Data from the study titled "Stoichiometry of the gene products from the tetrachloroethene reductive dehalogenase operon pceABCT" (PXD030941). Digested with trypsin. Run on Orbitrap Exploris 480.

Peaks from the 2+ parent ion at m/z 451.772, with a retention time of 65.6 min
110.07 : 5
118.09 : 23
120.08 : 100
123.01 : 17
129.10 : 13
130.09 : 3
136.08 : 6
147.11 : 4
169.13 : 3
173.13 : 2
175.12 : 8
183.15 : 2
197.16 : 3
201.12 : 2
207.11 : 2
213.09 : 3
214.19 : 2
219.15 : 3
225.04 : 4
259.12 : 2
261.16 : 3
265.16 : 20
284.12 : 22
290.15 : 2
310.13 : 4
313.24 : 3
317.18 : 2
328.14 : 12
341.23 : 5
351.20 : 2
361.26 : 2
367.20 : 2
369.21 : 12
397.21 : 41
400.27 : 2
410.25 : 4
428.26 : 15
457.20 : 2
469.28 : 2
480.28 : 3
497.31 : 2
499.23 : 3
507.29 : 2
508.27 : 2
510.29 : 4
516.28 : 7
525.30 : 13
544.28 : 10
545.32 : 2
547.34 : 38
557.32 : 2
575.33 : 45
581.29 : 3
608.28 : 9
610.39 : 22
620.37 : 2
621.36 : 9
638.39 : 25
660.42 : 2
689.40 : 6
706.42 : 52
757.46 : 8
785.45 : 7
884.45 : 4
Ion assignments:
118.09,y1 +V
265.16,y2 +F
525.30,b5
638.39,b6 +L
785.45,b7 +F
507.29,b5-H2O
508.27,b5-NH3
620.37,b6-H2O
621.36,b6-NH3
214.19,a2
497.31,a5
610.39,a6
757.46,a7
284.12,internal PDA
397.21,internal LPDA
544.28,internal PDALF
120.08,imm F
Interpretation: KLPDALFV (0.50)
Neutral mass: 901.529 Da